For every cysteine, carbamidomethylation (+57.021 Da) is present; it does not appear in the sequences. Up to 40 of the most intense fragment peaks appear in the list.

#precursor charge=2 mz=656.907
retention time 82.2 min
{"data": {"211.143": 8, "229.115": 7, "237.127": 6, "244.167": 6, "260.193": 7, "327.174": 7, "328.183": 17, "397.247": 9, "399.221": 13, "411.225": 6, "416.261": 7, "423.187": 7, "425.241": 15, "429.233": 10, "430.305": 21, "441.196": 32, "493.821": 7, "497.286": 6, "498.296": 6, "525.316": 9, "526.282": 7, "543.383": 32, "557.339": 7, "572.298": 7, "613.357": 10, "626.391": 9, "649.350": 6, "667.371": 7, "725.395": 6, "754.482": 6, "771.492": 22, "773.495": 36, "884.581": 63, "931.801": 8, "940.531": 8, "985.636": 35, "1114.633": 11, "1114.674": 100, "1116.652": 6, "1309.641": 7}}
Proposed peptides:
- VVETLDLLGLLK: secure
PTMs: none
Matched intensity: 57%
Bond coverage: 8 of 11
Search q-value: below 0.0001
Source protein: ABC transporter related, ATPase component (Fjoh_1096, A5FKZ0)
Species: Flavobacterium johnsoniae
Residues whose order the peaks leave open: D6-L7, L11-K12
Identified fragments:
* 1114.674 = y10
* 884.581 = y8
* 985.636 = y9
* 543.383 = y5
* 771.492 = y7
* 430.305 = y4
* 328.183 = b3
* 399.221 = DLLG internal
* 429.233 = b4
* 940.531 = b9
* 260.193 = y2
* 754.482 = y7-NH3
* 411.225 = b4-H2O

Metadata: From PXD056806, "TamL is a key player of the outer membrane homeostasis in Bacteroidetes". The analysed material came from Flavobacterium johnsoniae. Conditions of this sample: medium: CYE medium. Protease for the digest: trypsin. The data come from timsTOF Pro.